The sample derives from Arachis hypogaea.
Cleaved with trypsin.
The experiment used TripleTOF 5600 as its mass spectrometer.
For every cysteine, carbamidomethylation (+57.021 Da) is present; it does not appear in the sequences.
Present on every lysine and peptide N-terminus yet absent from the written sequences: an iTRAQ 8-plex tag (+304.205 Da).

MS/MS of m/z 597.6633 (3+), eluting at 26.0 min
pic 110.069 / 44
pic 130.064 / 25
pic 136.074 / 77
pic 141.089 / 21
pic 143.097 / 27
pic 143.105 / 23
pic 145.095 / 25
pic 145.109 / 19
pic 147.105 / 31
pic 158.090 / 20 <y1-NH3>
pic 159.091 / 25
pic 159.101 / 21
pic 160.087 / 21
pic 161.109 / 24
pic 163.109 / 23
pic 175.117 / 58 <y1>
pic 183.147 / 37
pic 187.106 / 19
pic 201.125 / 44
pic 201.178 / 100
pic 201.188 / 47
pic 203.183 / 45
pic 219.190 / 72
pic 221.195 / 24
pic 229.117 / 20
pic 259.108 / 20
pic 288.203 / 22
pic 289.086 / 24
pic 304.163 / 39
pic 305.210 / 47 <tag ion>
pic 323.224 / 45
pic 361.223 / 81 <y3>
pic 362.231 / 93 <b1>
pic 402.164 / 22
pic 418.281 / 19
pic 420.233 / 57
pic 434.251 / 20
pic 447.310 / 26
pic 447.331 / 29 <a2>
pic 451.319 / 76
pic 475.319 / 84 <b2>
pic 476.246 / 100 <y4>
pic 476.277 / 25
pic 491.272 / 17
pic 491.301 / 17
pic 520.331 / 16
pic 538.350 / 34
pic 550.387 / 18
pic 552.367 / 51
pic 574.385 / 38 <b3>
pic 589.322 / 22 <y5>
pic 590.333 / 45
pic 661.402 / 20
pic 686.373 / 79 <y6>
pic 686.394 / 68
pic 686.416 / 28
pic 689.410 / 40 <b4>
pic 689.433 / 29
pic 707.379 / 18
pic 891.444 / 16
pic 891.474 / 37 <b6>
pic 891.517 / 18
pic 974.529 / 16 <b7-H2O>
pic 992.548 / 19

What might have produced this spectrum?
#1 GLVDSDTLPLN[Deamidated]VSR - 98%

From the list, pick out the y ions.
y1, y3, y4, y5 and y6.

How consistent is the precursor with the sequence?
The computed m/z is 597.6649; the error is therefore -2.7 ppm.

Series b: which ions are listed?
b1, b2, b3, b4 and b6.

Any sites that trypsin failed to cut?
None were missed.